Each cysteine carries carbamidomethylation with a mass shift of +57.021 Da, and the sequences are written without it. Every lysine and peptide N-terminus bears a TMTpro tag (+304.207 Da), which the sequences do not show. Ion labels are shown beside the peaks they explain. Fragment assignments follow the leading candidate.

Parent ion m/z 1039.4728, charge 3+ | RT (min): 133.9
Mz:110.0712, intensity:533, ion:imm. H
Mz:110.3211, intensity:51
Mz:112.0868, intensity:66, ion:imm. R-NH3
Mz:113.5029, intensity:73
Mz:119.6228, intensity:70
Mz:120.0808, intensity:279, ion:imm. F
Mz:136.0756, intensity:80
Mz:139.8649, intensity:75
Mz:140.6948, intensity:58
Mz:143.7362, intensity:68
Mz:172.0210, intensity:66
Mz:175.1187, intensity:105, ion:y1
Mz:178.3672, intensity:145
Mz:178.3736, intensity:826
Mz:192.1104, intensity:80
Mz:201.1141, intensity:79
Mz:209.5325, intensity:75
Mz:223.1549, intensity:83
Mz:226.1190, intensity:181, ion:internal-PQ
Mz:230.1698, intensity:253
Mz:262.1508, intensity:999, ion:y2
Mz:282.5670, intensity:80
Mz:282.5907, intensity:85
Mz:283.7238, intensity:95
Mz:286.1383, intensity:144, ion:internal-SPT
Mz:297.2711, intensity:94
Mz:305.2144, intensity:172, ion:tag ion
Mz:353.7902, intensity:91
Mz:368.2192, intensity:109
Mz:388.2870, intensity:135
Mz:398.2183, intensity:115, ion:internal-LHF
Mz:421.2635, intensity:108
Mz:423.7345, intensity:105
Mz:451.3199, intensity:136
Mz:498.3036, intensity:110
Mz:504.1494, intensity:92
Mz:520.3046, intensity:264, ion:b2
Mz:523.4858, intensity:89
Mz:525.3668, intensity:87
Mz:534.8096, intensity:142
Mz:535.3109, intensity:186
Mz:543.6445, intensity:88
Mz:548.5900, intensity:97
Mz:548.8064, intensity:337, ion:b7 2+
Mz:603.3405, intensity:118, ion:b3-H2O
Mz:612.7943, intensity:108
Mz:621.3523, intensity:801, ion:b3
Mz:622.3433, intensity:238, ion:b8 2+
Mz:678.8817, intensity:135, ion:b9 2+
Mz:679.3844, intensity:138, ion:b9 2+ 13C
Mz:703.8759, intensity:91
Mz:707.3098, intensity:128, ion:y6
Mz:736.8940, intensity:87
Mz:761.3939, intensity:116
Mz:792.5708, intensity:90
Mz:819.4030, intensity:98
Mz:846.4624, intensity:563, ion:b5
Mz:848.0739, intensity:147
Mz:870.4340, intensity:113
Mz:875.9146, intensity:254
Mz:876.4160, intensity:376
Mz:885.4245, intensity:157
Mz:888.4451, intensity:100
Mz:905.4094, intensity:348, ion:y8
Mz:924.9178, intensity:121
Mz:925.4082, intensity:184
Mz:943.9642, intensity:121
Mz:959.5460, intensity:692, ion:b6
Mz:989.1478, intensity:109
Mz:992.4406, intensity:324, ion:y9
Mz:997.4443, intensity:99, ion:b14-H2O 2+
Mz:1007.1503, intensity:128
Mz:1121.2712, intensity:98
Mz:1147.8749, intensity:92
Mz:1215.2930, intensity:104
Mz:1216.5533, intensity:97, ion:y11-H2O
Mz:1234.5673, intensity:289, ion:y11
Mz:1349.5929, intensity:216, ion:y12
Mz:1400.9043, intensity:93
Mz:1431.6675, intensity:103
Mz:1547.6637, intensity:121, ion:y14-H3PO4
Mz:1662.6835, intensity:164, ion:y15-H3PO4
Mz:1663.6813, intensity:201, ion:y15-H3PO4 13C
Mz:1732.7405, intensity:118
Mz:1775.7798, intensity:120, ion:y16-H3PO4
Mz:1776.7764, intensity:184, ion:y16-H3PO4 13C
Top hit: SQTPQLHFLDT[Phospho]DDEISPTSWGDSR (almost certain, 99%)
Modifications: phosphorylation on T11 | Formula: C125[13C]7H200N33[15N]2O50P | Precursor error: -4.2 ppm | Bonds covered: 14 of 23 | From protein: Telomerase-binding protein EST1A (Smg6, P61406) | Protein's organism: Mus musculus | Neutral mass: 3115.397 Da | Residues whose order the peaks leave open: S1-Q2, P4-Q5, D10-D12, E14-I15, P17-T18, S19-D22

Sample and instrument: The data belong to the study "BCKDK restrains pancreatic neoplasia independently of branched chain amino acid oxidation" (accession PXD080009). The sample is from Mus musculus. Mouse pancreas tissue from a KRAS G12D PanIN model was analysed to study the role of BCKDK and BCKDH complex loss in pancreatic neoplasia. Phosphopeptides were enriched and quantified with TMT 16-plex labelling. The sample: material: pancreas tissue; extract: phosphopeptide enrichment (Fe-NTA). Proteins were subjected to digestion with trypsin. Fragmentation was carried out by HCD, with Orbitrap Fusion Lumos as the instrument.